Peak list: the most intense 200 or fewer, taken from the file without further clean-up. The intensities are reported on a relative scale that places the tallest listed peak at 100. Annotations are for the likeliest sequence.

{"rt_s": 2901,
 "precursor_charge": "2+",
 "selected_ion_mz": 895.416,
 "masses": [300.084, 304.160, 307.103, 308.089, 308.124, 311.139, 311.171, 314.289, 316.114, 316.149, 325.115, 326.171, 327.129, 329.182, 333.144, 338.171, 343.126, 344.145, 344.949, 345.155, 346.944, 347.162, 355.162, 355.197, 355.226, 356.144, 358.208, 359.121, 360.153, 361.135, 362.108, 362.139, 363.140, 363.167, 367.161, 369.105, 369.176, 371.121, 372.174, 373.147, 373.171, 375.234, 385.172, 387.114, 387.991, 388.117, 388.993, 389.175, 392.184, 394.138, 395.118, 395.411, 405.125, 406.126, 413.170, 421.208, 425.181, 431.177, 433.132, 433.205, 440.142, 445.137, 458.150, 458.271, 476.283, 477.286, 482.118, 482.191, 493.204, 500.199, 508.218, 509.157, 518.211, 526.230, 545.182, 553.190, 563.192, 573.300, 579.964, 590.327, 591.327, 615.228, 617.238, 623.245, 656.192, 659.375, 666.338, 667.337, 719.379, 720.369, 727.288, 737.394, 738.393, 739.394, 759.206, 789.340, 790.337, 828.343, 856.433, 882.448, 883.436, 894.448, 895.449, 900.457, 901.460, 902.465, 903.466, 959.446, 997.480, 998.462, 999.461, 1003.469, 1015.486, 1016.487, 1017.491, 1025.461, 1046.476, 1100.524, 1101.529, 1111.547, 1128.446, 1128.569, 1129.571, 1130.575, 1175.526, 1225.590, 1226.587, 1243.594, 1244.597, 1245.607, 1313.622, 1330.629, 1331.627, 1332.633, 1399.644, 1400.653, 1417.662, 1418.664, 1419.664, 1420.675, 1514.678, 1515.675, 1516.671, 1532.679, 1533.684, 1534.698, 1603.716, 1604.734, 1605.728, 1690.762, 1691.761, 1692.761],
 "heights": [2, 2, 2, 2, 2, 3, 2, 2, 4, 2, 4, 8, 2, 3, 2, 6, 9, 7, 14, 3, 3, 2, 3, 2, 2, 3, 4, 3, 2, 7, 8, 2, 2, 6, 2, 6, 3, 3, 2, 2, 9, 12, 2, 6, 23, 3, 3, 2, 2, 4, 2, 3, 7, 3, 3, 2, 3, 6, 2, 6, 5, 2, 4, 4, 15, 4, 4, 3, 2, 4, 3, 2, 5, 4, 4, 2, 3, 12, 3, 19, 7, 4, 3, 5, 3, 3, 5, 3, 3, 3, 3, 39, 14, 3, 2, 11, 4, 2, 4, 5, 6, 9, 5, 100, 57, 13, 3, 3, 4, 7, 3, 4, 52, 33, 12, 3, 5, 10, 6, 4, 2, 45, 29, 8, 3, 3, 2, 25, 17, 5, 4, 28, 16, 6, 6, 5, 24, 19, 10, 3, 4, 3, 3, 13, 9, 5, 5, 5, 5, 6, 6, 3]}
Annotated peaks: internal-YF 311.139 | internal-NTL-18 311.171 | internal-SDL 316.149 | internal-NTL 329.182 | internal-DLD 344.145 | internal-FNT-18 345.155 | b4-18 355.162 | y3-17 358.208 | internal-SADS 361.135 | internal-SADS 13C 362.139 | internal-FNT 363.167 | b4 373.171 | y3 375.234 | internal-LDY 392.184 | internal-DSSD 405.125 | internal-DSSD 13C 406.126 | internal-YFN 425.181 | internal-SDLD 431.177 | y4-18 458.271 | y4 476.283 | y4 13C 477.286 | internal-YFNT 526.230 | y5-17 573.300 | y5 590.327 | y5 13C 591.327 | y6-18 719.379 | y6-17 720.369 | y6 737.394 | y6 13C 738.393 | y6 13C2 739.394 | y7-18 882.448 | y7-17 883.436 | y7 900.457 | y7 13C 901.460 | y7 13C2 902.465 | y7 13C3 903.466 | y8-18 997.480 | y8-17 998.462 | y8-17 13C 999.461 | y8 1015.486 | y8 13C 1016.487 | y8 13C2 1017.491 | y9-17 1111.547 | y9 1128.569 | y9 13C 1129.571 | y9 13C2 1130.575 | y10-18 1225.590 | y10-18 13C 1226.587 | y10 1243.594 | y10 13C 1244.597 | y10 13C2 1245.607 | y11 1330.629 | y11 13C 1331.627 | y11 13C2 1332.633 | y12-18 1399.644 | y12-18 13C 1400.653 | y12 1417.662 | y12 13C 1418.664 | y12 13C2 1419.664 | y12 13C3 1420.675 | y13-18 1514.678 | y13-18 13C 1515.675 | y13-18 13C2 1516.671 | y13 1532.679 | y13 13C 1533.684 | y13 13C2 1534.698 | y14 1603.716 | y15 1690.762 | y15 13C 1691.761 | y15 13C2 1692.761
Leading candidate: VSADSSDLDYFNTLSR (confident)
Mods: none
Elemental formula: C76H116N20O30
Backbone bonds with an ion: 13 of 15
Order not fixed by the main ion series: L14-R16

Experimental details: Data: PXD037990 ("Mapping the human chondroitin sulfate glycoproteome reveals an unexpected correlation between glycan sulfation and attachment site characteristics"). Conditions of this sample: organism: Homo sapiens; material: urine; clinical group: healthy; extract: strong anion exchange enriched chondroitin sulfate glycopeptides. The protein sample was treated with trypsin for digestion. Which instrument and fragmentation? Orbitrap Fusion and HCD.